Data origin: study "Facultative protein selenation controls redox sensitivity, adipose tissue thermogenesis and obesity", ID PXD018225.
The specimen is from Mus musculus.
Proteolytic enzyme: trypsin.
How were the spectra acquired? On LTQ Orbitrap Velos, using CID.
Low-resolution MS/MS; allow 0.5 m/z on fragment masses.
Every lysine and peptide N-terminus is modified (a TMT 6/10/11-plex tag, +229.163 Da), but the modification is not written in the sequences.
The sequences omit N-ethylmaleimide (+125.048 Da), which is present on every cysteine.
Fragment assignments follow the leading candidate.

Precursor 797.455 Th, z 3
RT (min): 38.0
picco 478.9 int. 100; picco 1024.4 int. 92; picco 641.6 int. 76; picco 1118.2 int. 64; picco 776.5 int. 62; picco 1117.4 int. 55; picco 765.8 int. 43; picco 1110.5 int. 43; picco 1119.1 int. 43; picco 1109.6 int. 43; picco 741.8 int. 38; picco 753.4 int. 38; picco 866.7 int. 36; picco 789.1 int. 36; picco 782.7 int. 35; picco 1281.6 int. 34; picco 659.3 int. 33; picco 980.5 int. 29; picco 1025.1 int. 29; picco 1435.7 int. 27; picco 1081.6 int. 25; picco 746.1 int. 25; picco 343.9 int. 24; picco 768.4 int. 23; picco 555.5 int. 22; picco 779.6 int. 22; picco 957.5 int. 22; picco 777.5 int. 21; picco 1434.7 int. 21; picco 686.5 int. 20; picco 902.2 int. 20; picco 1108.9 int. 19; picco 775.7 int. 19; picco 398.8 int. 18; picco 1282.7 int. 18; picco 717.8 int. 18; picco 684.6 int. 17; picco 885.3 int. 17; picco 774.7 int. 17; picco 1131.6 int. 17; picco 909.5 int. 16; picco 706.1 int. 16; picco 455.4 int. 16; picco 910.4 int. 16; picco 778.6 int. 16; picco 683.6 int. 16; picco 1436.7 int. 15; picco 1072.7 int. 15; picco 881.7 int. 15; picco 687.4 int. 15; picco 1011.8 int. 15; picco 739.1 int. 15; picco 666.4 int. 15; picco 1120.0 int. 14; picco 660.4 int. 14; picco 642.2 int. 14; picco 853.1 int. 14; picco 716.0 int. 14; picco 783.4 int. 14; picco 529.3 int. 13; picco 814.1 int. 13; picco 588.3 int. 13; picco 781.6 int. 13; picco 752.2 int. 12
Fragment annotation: y4 at 686.5 | y6 +AQ at 885.3 | y7++ +A at 478.9 | y10 +PLD at 1281.6 | y10++ at 641.6 | y11++ +E at 706.1 | y12++ +A at 741.8 | y14++ +HL at 866.7 | y15++ +A at 902.2 | y17++ +PF at 1024.4 | b3 +NPF at 588.3 | b4 +A at 659.3 | b5++ +H at 398.8 | b6 +L at 909.5 | b6++ at 455.4 | b7 +A at 980.5 | b8 +E at 1109.6 | b8++ at 555.5 | b11 +PLD at 1434.7 | b11++ at 717.8 | b12++ +A at 753.4 | b13++ +A at 789.1 | b14++ +Q at 853.1 | b17++ +PGK at 1108.9 | b4-NH3 at 642.2 | a5 at 768.4 | a8 at 1081.6 | y4++ or b1 at 343.9 | y10 iso1 at 1282.7
Rank 1: NPFAHLAEPLDAAQPGKR
Confidence in the match: 99%
Lower-ranked matches: none close
Modified residues: only the fixed ones; Elemental formula: C102[13C]8H174N28[15N]2O29; Calculated mass: 2389.3272 Da; Intensity explained: 52%; Backbone bonds with an ion: 12 of 17; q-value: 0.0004; Observed mass: 2389.343 Da; Order not shown by the fragments: P2-F3, P9-D11, P15-K17